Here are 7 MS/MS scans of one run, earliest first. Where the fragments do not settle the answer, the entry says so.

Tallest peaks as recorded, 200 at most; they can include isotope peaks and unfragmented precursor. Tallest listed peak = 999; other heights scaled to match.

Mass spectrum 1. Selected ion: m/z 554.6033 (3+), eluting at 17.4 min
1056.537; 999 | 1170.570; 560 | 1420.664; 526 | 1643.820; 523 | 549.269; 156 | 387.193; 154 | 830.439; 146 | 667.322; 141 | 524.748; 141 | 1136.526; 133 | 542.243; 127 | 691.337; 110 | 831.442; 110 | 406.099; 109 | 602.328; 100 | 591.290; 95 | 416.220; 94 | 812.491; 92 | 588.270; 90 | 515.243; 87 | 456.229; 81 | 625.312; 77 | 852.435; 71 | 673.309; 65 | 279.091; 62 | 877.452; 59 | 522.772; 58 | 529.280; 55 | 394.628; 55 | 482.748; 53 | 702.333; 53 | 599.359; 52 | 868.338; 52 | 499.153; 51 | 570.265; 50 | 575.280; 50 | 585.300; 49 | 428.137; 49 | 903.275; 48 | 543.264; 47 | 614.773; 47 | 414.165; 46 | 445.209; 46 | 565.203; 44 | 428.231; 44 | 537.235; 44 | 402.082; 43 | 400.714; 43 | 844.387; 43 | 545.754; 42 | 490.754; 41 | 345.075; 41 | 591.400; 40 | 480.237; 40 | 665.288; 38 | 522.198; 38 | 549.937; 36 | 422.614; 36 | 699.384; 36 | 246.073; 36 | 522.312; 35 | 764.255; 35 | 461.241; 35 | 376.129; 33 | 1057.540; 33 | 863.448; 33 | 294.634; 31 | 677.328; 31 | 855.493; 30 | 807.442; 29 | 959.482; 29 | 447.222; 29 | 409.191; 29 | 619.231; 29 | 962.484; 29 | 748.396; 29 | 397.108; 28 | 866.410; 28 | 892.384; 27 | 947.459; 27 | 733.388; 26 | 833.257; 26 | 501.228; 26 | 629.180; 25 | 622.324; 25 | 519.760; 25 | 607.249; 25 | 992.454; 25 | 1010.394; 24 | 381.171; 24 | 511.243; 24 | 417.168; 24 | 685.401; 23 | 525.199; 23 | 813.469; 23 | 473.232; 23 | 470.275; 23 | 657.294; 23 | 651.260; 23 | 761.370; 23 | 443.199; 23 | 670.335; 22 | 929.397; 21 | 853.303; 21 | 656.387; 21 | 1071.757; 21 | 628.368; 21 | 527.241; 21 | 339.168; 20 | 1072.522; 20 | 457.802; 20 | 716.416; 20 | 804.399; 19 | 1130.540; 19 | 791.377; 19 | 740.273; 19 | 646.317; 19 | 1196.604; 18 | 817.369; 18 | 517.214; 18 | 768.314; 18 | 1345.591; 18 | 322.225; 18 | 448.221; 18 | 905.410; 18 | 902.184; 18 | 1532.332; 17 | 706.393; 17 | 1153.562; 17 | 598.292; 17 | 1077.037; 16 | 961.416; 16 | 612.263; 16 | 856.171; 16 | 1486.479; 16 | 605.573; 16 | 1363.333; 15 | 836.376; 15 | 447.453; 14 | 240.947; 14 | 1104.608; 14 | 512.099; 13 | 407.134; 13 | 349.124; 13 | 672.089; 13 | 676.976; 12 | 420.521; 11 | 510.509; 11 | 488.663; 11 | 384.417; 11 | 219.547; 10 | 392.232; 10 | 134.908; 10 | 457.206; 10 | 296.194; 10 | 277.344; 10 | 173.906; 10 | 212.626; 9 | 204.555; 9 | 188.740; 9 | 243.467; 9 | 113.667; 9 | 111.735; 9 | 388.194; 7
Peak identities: 1056.54 = y9 | 1170.57 = y10 | 1420.66 = y12 | 387.19 = y3 | 830.44 = y7 | 667.32 = y11++ | 542.24 = int(PEDLS) | 831.44 = y7 iso1 | 602.33 = y5 | 588.27 = b5-H2O | 702.33 = y12-NH3++ | 585.30 = y5-NH3 | 480.24 = y8++ | 1057.54 = y9 iso1 | 959.48 = y8 | 519.76 = y9-H2O++ | 670.34 = int(PEDLSK) | 929.40 = b8-H2O | 1153.56 = y10-NH3 | 388.19 = y3 iso1
Matches:
- QISYNPEDLSKPDR: 99%
PTMs: none; Explained intensity: 38%; Precursor neutral mass: 1660.788 Da

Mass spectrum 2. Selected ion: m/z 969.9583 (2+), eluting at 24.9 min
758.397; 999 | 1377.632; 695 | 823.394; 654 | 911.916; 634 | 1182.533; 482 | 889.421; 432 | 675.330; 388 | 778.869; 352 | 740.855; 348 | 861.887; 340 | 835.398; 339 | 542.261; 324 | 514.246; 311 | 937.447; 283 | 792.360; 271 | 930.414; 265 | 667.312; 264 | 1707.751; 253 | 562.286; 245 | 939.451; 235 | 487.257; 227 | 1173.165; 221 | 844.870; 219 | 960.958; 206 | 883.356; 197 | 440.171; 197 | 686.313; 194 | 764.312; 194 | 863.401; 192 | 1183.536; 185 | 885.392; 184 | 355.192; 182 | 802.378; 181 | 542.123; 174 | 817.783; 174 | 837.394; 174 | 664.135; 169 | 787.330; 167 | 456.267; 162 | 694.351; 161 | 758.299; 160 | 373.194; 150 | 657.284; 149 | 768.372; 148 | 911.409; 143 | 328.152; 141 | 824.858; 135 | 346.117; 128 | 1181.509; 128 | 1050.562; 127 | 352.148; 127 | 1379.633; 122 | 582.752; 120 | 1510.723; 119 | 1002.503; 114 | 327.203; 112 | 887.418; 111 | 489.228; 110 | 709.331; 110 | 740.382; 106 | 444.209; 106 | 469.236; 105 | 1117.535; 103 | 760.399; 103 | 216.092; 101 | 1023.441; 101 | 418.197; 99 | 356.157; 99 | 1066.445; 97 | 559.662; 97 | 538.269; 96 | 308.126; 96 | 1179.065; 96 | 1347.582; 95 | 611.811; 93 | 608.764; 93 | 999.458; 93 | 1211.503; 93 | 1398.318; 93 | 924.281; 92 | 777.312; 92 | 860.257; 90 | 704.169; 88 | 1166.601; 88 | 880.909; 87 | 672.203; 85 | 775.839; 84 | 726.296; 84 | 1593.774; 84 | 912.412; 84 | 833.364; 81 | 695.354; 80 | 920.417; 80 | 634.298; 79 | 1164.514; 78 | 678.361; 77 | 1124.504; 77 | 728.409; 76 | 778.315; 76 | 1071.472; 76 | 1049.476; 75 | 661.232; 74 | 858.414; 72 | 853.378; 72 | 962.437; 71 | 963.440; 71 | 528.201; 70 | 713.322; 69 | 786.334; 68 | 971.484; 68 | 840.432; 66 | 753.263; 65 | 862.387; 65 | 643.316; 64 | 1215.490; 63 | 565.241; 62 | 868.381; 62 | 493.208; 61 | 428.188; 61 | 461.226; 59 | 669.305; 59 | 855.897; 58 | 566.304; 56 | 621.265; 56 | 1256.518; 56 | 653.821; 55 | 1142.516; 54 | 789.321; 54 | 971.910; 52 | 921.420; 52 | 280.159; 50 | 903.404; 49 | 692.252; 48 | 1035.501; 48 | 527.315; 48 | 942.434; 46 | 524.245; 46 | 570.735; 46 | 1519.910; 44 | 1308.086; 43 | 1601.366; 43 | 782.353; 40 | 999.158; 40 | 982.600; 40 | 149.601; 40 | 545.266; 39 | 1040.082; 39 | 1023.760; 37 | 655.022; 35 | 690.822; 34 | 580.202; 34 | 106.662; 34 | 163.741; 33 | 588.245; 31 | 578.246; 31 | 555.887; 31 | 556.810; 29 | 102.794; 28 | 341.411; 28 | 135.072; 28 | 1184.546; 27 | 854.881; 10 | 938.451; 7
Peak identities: 758.40 = y7 | 1377.63 = b14 | 823.39 = b9 | 542.26 = int(PM[Oxidation]PVT) | 937.45 = b10 | 960.96 = prec-H2O++ | 355.19 = b4 | 694.35 = b8 | 657.28 = int(PM[Oxidation]PVTD) | 1181.51 = b12 | 327.20 = a4 | 887.42 = y8-H2O | 740.38 = y7-H2O | 469.24 = b6 | 695.35 = b8 iso1 | 920.42 = b10-NH3 | 1164.51 = b12-NH3 | 643.32 = y6-H2O | 461.23 = y4 | 921.42 = b10-NH3 iso1 | 938.45 = b10 iso1
Matches:
- GVPTGGPQENPM[Oxidation]PVTDEVV: 65%
- GVPTGGPQENP[Oxidation]MPVTDEVV: 15%
The doubt is over which residue is modified.
Precursor neutral mass: 1937.902 Da

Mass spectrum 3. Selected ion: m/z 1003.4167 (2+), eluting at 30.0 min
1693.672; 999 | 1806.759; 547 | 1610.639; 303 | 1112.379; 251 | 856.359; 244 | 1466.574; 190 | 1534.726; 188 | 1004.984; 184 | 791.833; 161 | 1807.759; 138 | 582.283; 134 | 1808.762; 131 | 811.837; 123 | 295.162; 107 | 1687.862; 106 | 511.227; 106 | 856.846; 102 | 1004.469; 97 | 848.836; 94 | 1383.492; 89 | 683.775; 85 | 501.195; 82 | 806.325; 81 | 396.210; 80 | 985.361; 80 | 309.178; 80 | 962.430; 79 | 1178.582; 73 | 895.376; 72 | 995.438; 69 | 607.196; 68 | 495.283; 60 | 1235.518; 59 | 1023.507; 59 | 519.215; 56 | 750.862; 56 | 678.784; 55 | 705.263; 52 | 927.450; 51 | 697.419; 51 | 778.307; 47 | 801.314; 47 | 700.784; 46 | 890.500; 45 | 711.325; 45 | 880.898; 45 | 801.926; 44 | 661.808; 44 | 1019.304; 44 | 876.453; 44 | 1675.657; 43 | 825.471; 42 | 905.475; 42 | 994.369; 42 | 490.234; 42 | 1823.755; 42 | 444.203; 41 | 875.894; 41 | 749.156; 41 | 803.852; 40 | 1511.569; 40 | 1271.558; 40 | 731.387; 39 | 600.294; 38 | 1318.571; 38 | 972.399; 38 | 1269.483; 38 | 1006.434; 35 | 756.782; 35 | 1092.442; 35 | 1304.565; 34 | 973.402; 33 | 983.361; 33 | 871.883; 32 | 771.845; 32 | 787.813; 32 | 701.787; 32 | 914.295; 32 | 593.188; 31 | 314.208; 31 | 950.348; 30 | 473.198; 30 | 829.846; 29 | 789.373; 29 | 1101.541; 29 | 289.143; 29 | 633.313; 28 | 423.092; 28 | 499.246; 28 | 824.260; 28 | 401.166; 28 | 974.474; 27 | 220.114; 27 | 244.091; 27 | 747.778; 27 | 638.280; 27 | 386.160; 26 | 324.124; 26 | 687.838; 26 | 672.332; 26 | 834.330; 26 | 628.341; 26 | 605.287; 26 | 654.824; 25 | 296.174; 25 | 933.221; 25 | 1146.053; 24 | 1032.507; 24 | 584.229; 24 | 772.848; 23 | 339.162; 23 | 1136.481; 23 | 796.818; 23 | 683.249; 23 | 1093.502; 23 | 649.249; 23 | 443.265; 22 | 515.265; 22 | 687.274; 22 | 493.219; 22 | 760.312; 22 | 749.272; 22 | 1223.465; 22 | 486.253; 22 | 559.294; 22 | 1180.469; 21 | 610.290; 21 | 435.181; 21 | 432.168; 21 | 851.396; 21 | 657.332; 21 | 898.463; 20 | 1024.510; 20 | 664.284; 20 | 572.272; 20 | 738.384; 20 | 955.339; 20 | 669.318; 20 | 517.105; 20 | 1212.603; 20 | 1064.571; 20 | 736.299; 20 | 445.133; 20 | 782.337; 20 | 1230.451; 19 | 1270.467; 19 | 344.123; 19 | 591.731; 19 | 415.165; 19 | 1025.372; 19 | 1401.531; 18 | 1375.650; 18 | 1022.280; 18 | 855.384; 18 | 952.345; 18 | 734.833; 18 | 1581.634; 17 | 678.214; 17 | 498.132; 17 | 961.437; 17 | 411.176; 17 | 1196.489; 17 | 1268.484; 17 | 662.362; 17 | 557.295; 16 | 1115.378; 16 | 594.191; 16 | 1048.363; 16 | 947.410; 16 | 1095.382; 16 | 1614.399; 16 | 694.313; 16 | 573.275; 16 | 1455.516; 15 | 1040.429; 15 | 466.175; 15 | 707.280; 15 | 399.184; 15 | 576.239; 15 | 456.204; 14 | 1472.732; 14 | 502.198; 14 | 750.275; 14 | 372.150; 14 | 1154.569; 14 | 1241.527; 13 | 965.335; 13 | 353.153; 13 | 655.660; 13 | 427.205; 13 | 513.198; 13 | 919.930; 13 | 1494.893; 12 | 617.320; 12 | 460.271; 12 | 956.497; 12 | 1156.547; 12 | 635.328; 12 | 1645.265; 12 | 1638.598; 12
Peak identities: 1693.67 = b17-H2O | 1806.76 = b18-H2O | 1610.64 = b16 | 1112.38 = b11 | 1807.76 = b18-H2O iso1 | 1808.76 = b18-H2O iso2 | 295.16 = y2 | 1383.49 = b14 | 501.20 = b6-H2O | 396.21 = y3 | 495.28 = y4 | 1023.51 = y9 | 705.26 = b8 | 876.45 = y8-H2O | 1511.57 = b15 | 983.36 = b10 | 314.21 = int(VTL) | 401.17 = int(EGVD) | 432.17 = b5 | 1024.51 = y9 iso1 | 1268.48 = b13 | 502.20 = b6-H2O iso1 | 965.34 = b10-H2O
Matches:
- SASGESGEM[Oxidation]MEGVDQVTLY: 35%
- SASGESGEMM[Oxidation]EGVDQVTLY: 25%
The doubt is over which residue is modified.
Precursor neutral mass: 2004.819 Da

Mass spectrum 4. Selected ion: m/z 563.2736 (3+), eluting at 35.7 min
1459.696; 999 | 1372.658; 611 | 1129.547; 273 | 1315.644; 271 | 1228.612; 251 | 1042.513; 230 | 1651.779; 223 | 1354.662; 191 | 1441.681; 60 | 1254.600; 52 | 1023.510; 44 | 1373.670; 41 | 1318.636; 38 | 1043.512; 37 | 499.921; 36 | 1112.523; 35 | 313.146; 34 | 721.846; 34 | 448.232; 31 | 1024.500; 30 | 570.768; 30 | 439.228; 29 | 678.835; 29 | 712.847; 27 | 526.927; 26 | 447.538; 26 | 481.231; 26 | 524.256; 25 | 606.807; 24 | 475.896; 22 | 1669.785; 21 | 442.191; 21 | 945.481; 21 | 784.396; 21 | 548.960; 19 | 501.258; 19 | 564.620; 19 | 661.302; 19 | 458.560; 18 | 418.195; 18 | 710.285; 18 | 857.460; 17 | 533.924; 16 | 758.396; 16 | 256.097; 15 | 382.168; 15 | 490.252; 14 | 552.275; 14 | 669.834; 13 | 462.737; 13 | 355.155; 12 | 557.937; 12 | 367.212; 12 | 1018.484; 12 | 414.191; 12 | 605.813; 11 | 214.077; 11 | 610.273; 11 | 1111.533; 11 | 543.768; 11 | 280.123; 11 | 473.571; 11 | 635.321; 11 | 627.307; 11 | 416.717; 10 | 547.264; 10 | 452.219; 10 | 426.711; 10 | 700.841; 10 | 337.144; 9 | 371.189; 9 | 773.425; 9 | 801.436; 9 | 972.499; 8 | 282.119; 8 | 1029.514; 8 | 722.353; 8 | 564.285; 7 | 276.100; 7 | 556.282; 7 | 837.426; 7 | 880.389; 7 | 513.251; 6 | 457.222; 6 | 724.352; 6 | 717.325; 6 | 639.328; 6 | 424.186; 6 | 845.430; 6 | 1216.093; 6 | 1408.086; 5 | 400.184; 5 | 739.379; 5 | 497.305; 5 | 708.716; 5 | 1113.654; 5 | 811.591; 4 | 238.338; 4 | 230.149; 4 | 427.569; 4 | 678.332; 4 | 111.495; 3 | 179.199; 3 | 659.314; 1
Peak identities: 1459.70 = y15 | 1372.66 = y14 | 1129.55 = y11 | 1315.64 = y13 | 1228.61 = y12 | 1042.51 = y10 | 1354.66 = y14-H2O | 1441.68 = y15-H2O | 1373.67 = y14 iso1 | 1043.51 = y10 iso1 | 1112.52 = y11-NH3 | 721.85 = y15-NH3++ | 1024.50 = y10-H2O | 442.19 = b5-H2O | 1111.53 = y11-H2O | 371.19 = int(SVSP) | 1029.51 = b11 | 722.35 = y15-NH3++ iso1 | 513.25 = y10-NH3++ | 230.15 = int(TK)
Matches:
- EVSGSVSPGTKSEVHTS: 90%
PTMs: none; Explained intensity: 69%; Precursor neutral mass: 1686.799 Da

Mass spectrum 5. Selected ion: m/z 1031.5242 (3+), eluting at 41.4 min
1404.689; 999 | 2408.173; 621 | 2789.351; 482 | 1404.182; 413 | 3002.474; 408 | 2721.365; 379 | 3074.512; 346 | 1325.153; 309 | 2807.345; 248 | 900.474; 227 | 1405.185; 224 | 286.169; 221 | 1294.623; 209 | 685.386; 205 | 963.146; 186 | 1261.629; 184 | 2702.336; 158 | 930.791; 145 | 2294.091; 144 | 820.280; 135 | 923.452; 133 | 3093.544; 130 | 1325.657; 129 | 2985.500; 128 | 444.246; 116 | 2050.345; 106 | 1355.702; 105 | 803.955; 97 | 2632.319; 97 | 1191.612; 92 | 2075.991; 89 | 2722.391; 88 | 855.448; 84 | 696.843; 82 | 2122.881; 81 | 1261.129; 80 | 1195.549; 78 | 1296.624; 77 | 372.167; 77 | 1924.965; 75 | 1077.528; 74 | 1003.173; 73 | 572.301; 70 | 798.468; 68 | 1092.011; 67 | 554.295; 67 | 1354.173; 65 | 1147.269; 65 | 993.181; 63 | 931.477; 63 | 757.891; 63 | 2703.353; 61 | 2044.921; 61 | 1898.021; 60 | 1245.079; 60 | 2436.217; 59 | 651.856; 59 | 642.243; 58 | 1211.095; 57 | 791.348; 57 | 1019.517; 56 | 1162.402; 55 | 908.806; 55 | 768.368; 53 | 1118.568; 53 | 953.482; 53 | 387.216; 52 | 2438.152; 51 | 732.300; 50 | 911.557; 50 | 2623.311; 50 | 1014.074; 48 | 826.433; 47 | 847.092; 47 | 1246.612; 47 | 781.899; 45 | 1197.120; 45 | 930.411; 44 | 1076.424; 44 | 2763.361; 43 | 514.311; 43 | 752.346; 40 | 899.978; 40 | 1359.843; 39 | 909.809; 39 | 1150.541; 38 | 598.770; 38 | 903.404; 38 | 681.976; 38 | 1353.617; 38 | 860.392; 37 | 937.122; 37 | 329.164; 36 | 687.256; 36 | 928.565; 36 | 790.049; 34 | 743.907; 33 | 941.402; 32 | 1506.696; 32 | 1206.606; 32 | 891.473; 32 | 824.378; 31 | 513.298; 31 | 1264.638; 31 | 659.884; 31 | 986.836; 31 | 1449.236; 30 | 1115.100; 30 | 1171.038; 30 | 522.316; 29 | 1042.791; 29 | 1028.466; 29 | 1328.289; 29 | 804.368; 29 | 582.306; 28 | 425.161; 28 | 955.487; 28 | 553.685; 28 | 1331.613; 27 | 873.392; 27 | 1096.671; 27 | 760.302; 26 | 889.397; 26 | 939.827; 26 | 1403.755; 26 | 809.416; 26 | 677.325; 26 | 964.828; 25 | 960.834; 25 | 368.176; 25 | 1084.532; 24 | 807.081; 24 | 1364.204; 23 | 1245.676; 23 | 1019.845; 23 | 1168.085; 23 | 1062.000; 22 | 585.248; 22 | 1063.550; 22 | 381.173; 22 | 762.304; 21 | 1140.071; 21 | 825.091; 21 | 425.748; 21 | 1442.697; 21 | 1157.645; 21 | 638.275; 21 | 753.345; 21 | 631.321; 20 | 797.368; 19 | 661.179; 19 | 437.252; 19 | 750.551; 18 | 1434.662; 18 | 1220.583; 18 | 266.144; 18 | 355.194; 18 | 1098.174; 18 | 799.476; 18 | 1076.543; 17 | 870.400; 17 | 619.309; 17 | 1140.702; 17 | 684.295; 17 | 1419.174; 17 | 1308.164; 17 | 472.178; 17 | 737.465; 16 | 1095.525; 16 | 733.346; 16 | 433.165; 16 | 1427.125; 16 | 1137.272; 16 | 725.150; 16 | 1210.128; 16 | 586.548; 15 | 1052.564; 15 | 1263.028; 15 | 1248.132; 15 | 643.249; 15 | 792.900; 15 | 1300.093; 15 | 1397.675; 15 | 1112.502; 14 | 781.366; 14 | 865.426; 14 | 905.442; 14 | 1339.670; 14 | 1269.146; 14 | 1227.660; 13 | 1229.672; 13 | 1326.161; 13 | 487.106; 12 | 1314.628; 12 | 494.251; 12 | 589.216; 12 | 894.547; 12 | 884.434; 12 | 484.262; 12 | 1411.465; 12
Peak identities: 1404.69 = b26++ iso1 | 2408.17 = b22 | 2789.35 = b26-H2O | 1404.18 = b26++ | 2721.37 = y26 | 1325.15 = b24++ | 2807.35 = b26 | 1405.19 = b26++ iso2 | 1294.62 = b12 | 685.39 = y7 | 1261.63 = b23++ iso1 | 1325.66 = b24++ iso1 | 2985.50 = b28-H2O | 444.25 = y5 | 2632.32 = b24-NH3 | 2722.39 = y26 iso1 | 1261.13 = b23++ | 1195.55 = b11 | 572.30 = y6 | 798.47 = y8 | 554.30 = y6-H2O | 1898.02 = y18 | 911.56 = y9 | 752.35 = b7 | 899.98 = y17++ | 1506.70 = b14 | 891.47 = y17-NH3++ | 753.35 = b7 iso1 | 799.48 = y8 iso1 | 619.31 = b6-H2O | 1140.70 = y11 | 865.43 = b8 | 1326.16 = b24++ iso2 | 894.55 = y9-NH3
Matches:
- EEIPPADLSDQVPDTESETKILLQGTPVA: 90%
PTMs: none; Explained intensity: 42%; Precursor neutral mass: 3091.551 Da

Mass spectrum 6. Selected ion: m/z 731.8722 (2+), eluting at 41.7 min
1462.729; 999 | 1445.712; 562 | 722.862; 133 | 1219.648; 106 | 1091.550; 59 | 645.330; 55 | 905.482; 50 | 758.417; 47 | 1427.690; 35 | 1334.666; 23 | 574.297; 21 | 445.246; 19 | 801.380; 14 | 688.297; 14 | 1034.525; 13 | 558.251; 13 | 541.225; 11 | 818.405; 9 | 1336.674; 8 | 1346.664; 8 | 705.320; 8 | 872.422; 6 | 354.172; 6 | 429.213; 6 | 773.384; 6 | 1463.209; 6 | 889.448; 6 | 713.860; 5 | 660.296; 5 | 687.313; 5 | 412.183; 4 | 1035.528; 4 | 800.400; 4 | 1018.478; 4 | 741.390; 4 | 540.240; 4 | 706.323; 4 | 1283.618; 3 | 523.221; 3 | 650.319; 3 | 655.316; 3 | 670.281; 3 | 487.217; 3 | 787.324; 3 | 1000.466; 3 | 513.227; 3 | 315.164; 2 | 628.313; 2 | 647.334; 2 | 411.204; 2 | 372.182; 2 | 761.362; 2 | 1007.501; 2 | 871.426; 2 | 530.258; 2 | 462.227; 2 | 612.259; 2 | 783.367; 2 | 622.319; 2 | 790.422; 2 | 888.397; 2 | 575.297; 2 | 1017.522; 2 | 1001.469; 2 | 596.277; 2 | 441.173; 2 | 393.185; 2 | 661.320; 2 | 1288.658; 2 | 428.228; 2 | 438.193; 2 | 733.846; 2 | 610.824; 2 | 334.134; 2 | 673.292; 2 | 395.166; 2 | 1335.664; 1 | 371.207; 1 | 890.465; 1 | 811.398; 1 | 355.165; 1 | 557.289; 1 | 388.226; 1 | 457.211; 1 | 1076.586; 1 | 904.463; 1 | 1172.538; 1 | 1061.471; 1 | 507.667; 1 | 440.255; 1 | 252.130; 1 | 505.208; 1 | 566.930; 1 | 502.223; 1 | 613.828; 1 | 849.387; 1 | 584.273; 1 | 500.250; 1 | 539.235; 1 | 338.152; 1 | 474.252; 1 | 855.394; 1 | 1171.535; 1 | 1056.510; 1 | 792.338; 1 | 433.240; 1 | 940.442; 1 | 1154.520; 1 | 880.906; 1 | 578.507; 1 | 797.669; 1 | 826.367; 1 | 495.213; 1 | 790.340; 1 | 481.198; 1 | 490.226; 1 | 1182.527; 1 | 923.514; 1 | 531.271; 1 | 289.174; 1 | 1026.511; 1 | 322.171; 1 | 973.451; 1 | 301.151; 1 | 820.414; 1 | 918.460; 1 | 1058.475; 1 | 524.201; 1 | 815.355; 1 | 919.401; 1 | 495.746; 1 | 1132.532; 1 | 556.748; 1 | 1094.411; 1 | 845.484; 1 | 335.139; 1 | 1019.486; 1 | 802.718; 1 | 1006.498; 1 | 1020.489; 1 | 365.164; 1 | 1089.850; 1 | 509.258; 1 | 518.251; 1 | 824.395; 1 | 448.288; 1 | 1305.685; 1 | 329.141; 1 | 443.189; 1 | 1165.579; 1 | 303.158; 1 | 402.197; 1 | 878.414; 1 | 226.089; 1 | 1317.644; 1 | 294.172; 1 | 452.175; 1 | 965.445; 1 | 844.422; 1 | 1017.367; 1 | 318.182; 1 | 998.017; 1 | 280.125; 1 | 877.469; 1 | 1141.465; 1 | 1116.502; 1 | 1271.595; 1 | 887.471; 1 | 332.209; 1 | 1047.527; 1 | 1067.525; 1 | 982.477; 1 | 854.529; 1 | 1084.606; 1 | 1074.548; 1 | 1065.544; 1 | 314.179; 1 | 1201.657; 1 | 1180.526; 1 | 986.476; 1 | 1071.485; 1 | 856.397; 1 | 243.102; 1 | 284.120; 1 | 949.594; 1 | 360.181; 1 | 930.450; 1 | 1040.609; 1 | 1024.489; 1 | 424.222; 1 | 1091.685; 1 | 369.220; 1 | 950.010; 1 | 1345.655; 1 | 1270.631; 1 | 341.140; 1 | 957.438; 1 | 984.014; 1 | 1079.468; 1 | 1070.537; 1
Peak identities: 1462.73 = prec | 722.86 = prec-H2O++ | 1219.65 = y12 | 1091.55 = y11 | 645.33 = y7 | 905.48 = y9 | 758.42 = y8 | 1334.67 = y13 | 574.30 = y6 | 445.25 = y5 | 801.38 = b7-NH3 | 688.30 = b6-NH3 | 1034.53 = y10 | 558.25 = b5 | 541.23 = b5-NH3 | 818.41 = b7 | 705.32 = b6 | 872.42 = b8-NH3 | 354.17 = b3-H2O | 429.21 = b4 | 889.45 = b8 | 687.31 = b6-H2O | 412.18 = b4-NH3 | 1035.53 = y10 iso1 | 800.40 = b7-H2O | 1018.48 = b9 | 741.39 = y8-NH3 | 540.24 = b5-H2O | 706.32 = b6 iso1 | 1000.47 = b9-H2O | 315.16 = int(KGE) | 628.31 = y7-NH3 | 411.20 = b4-H2O | 372.18 = b3 | 871.43 = b8-H2O | 530.26 = a5 | 575.30 = y6 iso1 | 1001.47 = b9-H2O iso1 | 428.23 = y5-NH3 | 1335.66 = y13 iso1 | 371.21 = y4-NH3 | 355.17 = b3-NH3 | 388.23 = y4 | 1172.54 = b12-NH3 | 1171.54 = b12-H2O | 301.15 = int(DKG) | 1058.48 = b10-NH3 | 1132.53 = b11 | 1019.49 = b9 iso1 | 1020.49 = b9 iso2 | 509.26 = y10-NH3++ | 1317.64 = y13-NH3 | 1271.60 = b13-NH3 | 887.47 = y9-H2O | 314.18 = y3-NH3
Matches:
- QDKGEFLAEGGGVR: 99%
PTMs: none; Explained intensity: 68%; Precursor neutral mass: 1461.730 Da

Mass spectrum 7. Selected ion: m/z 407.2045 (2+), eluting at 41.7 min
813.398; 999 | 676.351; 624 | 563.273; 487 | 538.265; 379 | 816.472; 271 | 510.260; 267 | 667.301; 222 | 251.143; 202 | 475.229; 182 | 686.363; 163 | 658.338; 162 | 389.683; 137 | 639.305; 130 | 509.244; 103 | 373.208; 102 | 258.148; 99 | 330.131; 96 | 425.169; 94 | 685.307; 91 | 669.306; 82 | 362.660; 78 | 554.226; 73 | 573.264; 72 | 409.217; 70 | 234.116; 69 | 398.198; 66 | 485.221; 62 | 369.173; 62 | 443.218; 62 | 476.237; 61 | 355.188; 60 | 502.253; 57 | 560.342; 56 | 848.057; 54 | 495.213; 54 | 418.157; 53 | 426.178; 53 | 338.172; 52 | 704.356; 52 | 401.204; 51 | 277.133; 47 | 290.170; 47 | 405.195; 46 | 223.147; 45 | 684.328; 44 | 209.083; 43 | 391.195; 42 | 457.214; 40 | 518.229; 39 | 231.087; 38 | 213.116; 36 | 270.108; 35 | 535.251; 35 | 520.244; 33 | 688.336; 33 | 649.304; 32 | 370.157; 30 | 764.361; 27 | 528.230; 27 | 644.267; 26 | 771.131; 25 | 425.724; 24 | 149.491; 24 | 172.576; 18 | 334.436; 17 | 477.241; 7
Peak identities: 676.35 = y6 | 563.27 = y5 | 538.27 = b5 | 667.30 = b6 | 658.34 = y6-H2O | 639.31 = a6 | 258.15 = y2-H2O | 330.13 = int(AEE) | 409.22 = b4 | 398.20 = prec-H2O++ | 401.20 = int(LSAE) | 405.20 = y3 | 520.24 = b5-H2O | 649.30 = b6-H2O
Matches:
- HLSAEEK: 95%
PTMs: none; Explained intensity: 36%; Precursor neutral mass: 812.394 Da

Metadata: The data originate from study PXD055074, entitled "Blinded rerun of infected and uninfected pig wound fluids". Source organism: Sus scrofa domesticus. Conditions of this sample: material: wound fluid from dressing; time: 24 hours post infection (day 1); extract: endogenous peptides (30 kDa filtrate). Proteins were cut into peptides with trypsin. The instrument in this experiment was timsTOF HT.